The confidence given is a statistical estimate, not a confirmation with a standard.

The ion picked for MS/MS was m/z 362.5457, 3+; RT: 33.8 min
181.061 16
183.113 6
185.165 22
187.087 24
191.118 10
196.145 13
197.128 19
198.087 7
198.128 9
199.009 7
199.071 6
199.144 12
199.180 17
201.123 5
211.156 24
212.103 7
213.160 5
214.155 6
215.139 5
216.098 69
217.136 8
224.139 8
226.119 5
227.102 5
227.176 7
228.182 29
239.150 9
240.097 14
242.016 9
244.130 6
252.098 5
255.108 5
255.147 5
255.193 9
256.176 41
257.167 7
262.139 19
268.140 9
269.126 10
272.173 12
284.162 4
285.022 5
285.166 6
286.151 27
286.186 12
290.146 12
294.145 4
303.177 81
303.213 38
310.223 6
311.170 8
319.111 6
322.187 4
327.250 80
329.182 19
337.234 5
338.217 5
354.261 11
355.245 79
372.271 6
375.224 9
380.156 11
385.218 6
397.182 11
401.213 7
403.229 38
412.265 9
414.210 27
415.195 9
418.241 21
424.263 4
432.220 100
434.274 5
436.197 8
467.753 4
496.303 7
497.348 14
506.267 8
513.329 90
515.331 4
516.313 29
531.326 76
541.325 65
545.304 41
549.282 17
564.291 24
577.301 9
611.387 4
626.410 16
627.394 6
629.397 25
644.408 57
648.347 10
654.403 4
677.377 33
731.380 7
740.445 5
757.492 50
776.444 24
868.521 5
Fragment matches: {"y2 +QR": 303.177, "y3 +E": 432.220, "y4 +I": 545.304, "y5 +W": 731.380, "b2 +RV": 256.176, "b3 +V": 355.245, "b4 +W": 541.325, "b5 +I": 654.403, "y2-H2O": 285.166, "y2-NH3": 286.151, "y3-H2O": 414.210, "y3-NH3": 415.195, "b2-NH3": 239.150, "b3-H2O": 337.234, "b3-NH3": 338.217, "a2": 228.182, "a3": 327.250, "a4": 513.329, "a5": 626.410}
Candidate sequences:
* RVVWIEQR - high
Modifications: none
Theoretical neutral mass: 1084.6142 Da
Cleavages seen: 5 of 7
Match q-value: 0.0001
From protein: Dynein heavy chain (LMXM_13_1650, E9API9)
Location: 14-21
Protein's organism: Leishmania mexicana
Residues whose order the peaks leave open: R1-V2, Q7-R8

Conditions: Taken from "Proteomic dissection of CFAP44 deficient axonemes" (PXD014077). Species: Leishmania mexicana MHOM/GT/2001/U1103. Recorded for this sample: strain: MHOM/GT/2001/U1103 Cas9 T7; material: flagellar skeletons (axonemes) of promastigotes; genotype: parental (Cas9 T7); extract: detergent- and salt-insoluble flagellar skeleton fraction. Proteins were proteolysed with trypsin. Which instrument and fragmentation? Q Exactive and HCD.